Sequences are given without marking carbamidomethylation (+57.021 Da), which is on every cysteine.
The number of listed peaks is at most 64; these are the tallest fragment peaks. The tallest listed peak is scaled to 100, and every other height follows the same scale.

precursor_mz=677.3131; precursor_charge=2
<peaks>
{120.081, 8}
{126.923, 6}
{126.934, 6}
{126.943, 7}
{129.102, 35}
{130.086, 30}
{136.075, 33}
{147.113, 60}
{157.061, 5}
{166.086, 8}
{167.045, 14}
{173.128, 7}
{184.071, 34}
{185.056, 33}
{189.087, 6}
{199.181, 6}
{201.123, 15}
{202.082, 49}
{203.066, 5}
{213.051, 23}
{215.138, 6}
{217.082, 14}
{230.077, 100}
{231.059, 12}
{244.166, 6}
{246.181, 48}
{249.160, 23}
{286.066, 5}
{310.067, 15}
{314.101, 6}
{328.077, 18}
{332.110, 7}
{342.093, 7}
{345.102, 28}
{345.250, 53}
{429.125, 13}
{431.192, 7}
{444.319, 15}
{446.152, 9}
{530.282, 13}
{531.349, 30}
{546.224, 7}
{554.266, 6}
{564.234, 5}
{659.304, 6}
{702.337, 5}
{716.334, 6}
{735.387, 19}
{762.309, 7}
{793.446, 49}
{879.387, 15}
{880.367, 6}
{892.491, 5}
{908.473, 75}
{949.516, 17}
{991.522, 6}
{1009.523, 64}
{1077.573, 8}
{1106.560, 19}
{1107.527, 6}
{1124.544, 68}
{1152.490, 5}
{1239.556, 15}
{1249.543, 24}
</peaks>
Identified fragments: [(147.113, "y1 +K"), (246.181, "y2 +V"), (345.250, "y3 +V"), (444.319, "y4 +V"), (531.349, "y5 +S"), (793.446, "y7 +DF"), (908.473, "y8 +D"), (1009.523, "y9 +T"), (1124.544, "y10 +D"), (230.077, "b2 +ND"), (345.102, "b3 +D"), (446.152, "b4 +T"), (129.102, "y1-H2O"), (130.086, "y1-NH3"), (1107.527, "y10-NH3"), (554.266, "y10-NH3++"), (213.051, "b2-NH3"), (328.077, "b3-NH3"), (429.125, "b4-NH3"), (202.082, "a2"), (189.087, "int DT-CO"), (203.066, "int DD-CO"), (217.082, "int DT"), (231.059, "int DD"), (314.101, "int DDT-H2O"), (332.110, "int DDT"), (120.081, "imm(F)")]
Interpretation: NDDTDDFSVVVK
Probability: 99%
Modified residues: none; Error: +1.5 ppm; Intensity explained: 66%; Cleavages seen: 9 of 11; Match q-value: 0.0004; Taxon: Stylophora pistillata; Observed mass: 1352.612 Da; Peptide ends: one end was not made by the enzyme

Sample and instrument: The protease used was trypsin. Dissociation method: HCD.